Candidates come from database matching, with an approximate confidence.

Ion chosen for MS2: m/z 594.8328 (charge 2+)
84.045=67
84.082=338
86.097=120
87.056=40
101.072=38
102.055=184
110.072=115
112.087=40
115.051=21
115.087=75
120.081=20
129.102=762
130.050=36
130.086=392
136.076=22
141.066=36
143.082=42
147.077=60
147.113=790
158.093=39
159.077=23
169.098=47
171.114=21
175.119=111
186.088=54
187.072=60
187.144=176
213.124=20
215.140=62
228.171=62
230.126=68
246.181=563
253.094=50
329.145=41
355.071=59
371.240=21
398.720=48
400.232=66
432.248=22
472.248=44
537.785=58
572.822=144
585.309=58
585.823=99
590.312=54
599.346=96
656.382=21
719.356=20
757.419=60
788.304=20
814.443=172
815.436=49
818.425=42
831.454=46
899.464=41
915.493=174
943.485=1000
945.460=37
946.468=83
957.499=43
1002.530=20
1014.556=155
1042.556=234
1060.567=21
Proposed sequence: TIRVEGTGEVK, 0.99
Mods: none | Explained intensity: 79% | Bond coverage: 9 of 10 | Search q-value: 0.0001 | Protein's organism: Myxococcus xanthus | Order not shown by the fragments: T1-I2
Labelled peaks:
147.113  y_1 +K
246.181  y_2 +V
432.248  y_4 +GE
590.312  y_6 +GT
719.356  y_7 +E
818.425  y_8 +V
215.140  b_2 +TI
371.240  b_3 +R
599.346  b_5 +VE
656.382  b_6 +G
757.419  b_7 +T
814.443  b_8 +G
943.485  b_9 +E
472.248  b_9^2
1042.556  b_10 +V
129.102  y_1-H2O
130.086  y_1-NH3
228.171  y_2-H2O
957.499  y_9-NH3
398.720  b_8-H2O^2
187.144  a_2
915.493  a_9
1014.556  a_10
585.823  precursor-H2O^2
141.066  internal-GT-H2O
159.077  internal-GT
187.072  internal-EG
84.045  Imm-E-H2O
84.082  Imm-K-NH3
86.097  Imm-L/I
102.055  Imm-E
112.087  Imm-R-NH3

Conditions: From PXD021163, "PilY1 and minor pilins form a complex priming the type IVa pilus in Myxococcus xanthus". Organism: Myxococcus xanthus DK 1622. Recorded for this sample: strain: DK1622 derivative. Protease: trypsin. Instrument for these spectra: Q Exactive.